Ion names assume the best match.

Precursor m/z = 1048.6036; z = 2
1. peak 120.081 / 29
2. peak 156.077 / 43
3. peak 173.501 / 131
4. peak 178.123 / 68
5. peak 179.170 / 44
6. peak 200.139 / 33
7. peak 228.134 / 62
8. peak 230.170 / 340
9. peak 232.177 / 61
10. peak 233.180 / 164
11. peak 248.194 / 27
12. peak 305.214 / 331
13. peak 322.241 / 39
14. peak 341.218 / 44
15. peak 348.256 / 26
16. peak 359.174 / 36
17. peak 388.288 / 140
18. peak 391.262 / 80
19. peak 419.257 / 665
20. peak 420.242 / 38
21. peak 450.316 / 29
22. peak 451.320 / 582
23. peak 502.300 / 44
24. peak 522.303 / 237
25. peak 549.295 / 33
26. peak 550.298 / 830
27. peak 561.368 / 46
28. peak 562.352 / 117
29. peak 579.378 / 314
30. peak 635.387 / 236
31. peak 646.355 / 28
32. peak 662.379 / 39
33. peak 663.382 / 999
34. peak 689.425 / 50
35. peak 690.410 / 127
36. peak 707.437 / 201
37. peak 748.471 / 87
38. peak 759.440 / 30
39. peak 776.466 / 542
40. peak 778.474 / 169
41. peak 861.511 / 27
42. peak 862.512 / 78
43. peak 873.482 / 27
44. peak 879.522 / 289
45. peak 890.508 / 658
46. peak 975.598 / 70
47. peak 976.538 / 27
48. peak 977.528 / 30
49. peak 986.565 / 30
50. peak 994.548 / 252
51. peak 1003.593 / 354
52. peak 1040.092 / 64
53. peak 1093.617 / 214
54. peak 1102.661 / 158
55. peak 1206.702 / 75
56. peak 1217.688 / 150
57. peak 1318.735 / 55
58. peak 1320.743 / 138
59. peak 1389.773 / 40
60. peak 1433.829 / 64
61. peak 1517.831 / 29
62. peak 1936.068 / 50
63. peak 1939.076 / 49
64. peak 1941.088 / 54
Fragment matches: y1 +K(tmtpro) 451.32; y2 +Q 579.38; y3 +Q 707.44; y4 +A 778.47; y5 +T 879.52; y6 +D 994.55; y7 +V 1093.62; y8 +I 1206.70; y9 +N 1320.74; y10 +I 1433.83; b1 +(tmtpro)-N 419.26; b2 +M 550.30; b3 +L 663.38; b4 +I 776.47; b5 +N 890.51; b6 +I 1003.59; b7 +V 1102.66; b8 +D 1217.69; b9 +T 1318.74; b10 +A 1389.77; b11 +Q 1517.83; y2-H2O 561.37; y2-NH3 562.35; y3-H2O 689.43; y3-NH3 690.41; y5-H2O 861.51; y6-H2O 976.54; y6-NH3 977.53; b3-NH3 646.36; b4-NH3 759.44; b5-NH3 873.48; b6-NH3 986.57; a1 391.26; a2 522.30; a3 635.39; a4 748.47; a5 862.51; a6 975.60; p-NH3++ 1040.09; internal-IN-CO 200.14; internal-IN 228.13; internal-LIN 341.22; intact tag 305.21
Top hit: (tmtpro)-NMLINIVDTAQQK(tmtpro), firm
Theoretical neutral mass: 2095.1957 Da; Precursor error: -1.4 ppm; Share of listed intensity explained: 85%; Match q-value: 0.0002; Precursor neutral mass: 2095.193 Da

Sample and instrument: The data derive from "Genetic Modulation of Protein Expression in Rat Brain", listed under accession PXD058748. Material from Rattus norvegicus was analysed. Sample conditions: material: whole brain. Protease for the digest: trypsin. Fragmentation was carried out by HCD, with Orbitrap Fusion as the instrument.